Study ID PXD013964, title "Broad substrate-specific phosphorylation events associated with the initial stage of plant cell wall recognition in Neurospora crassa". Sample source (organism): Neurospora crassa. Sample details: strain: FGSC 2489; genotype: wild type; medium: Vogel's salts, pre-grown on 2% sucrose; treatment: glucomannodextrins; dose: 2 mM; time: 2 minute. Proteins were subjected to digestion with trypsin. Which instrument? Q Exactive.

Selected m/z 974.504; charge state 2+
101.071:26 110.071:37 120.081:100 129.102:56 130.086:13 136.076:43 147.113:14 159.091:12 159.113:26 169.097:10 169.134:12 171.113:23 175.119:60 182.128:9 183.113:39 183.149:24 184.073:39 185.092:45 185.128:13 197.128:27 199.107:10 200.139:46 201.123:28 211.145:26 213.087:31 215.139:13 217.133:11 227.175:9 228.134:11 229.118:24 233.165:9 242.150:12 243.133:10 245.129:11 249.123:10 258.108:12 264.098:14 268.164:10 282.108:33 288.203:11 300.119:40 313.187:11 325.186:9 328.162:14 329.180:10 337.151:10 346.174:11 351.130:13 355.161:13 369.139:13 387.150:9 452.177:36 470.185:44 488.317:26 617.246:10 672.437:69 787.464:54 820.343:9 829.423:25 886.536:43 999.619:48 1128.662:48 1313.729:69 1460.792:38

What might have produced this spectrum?
DPSSTFGQEIVDALSIIR (99%)

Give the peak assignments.
- 175.119: y1
- 288.203: y2
- 488.317: y4
- 672.437: y6
- 787.464: y7
- 886.536: y8
- 999.619: y9
- 1128.662: y10
- 1313.729: y12
- 1460.792: y13
- 213.087: b2
- 300.119: b3
- 387.150: b4
- 820.343: b8
- 282.108: b3-H2O
- 369.139: b4-H2O
- 470.185: b5-H2O
- 185.092: a2
- 183.113: internal-LS-H2O
- 185.128: internal-AL
- 201.123: internal-LS
- 215.139: internal-EI-CO
- 227.175: internal-II
- 243.133: internal-EI
- 249.123: internal-TF
- 258.108: internal-QE
- 101.071: imm. Q
- 120.081: imm. F